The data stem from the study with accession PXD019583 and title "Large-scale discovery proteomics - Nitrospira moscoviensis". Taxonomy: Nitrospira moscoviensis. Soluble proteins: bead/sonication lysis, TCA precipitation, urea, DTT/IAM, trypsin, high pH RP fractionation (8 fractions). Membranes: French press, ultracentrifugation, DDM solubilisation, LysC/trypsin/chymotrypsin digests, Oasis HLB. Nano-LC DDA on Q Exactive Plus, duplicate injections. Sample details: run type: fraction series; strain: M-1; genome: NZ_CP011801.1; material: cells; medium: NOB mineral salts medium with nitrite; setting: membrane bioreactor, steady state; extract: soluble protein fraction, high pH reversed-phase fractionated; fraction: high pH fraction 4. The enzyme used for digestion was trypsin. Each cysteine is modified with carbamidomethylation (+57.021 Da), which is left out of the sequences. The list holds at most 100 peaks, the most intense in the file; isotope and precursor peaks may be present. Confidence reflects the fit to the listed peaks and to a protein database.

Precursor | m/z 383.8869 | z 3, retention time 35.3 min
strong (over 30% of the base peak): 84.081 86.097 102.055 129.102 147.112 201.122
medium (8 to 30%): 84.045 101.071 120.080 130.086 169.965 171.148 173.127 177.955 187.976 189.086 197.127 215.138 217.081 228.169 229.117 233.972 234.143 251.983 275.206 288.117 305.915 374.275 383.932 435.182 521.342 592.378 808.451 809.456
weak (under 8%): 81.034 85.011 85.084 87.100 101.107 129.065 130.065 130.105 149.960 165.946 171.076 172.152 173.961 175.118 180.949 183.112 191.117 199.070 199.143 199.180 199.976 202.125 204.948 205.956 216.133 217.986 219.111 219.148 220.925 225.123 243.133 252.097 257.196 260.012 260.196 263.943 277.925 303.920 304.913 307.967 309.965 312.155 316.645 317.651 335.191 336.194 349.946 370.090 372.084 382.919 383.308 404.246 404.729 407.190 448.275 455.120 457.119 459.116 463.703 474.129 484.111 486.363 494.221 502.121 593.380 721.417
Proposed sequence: VELSEAFVKK (prob. 99%)
PTMs: none; Formula: C53H88N12O16; Precursor mass error: -4.6 ppm; Share of listed intensity explained: 56%; Cleavages seen: 8 of 9; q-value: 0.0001; Source protein: Nitrate ABC transporter, integral membrane subunit (Modular protein) (nrtB, A0A0K2G9T2); Order not shown by the fragments: V1-E2
Fragment annotation:
147.112  y1
275.206  y2
374.275  y3
521.342  y4
592.378  y5
721.417  y6
808.451  y7
404.729  y7^2
229.117  b2
129.102  y1-H2O
130.086  y1-NH3
257.196  y2-H2O
201.122  a2
288.117  internal SEA
435.182  internal SEAF
84.045  E-H2O immonium
84.081  K-NH3 immonium
86.097  L/I immonium
101.107  K immonium
102.055  E immonium
120.080  F immonium
85.084  K-NH3 immonium isotope
87.100  L/I immonium isotope
130.105  y1-H2O isotope
202.125  a2 isotope
593.380  y5 isotope
809.456  y7 isotope